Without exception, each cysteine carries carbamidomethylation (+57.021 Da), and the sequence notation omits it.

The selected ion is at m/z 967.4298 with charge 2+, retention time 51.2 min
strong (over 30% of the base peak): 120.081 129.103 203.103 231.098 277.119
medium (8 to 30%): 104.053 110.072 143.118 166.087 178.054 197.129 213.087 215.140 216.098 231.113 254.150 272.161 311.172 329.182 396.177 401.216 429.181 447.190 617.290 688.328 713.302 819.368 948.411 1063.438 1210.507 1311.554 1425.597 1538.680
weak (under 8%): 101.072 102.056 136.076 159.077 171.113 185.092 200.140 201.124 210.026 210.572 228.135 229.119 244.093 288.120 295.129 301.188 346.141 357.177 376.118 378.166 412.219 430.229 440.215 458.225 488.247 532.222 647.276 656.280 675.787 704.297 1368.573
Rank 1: KGGSASEAMEDFTGGITEF (high)
Modified residues: none
Elemental formula: C82H124N20O32S
Error: +2.0 ppm
Bond coverage: 14 of 18
Measured neutral mass: 1932.845 Da
Order not shown by the fragments: K1-A5
Peak labels:
- y1, 166.087
- y2, 295.129
- y3, 396.177
- b5, 401.216
- b6, 488.247
- b7, 617.290
- b8, 688.328
- b9, 819.368
- b10, 948.411
- b11, 1063.438
- b11(2+), 532.222
- b12, 1210.507
- b13, 1311.554
- b13(2+), 656.280
- b14, 1368.573
- b15, 1425.597
- b15(2+), 713.302
- b16, 1538.680
- y2-18, 277.119
- y3-18, 378.166
- b13-18(2+), 647.276
- b14-18(2+), 675.787
- b15-18(2+), 704.297
- internal-GI-28, 143.118
- internal-SA, 159.077
- internal-GI, 171.113
- internal-IT-18, 197.129
- internal-TE-28, 203.103
- internal-TE-18, 213.087
- internal-IT, 215.140
- internal-GSA, 216.098
- internal-GGI, 228.135
- internal-TE, 231.098
- internal-GIT-18, 254.150
- internal-GIT, 272.161
- internal-ASE, 288.120
- internal-TGGI, 329.182
- internal-MED, 376.118
- Imm-E, 102.056
- Imm-M, 104.053
- Imm-F, 120.081

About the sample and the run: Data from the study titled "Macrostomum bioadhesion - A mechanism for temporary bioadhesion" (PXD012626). The sample comes from Macrostomum lignano. Experimental condition: strain: DV1; material: tail tissue; extract: deglycosylated. Peptides were produced with Lys-N as the protease. Note that the data were acquired on Q Exactive with HCD fragmentation.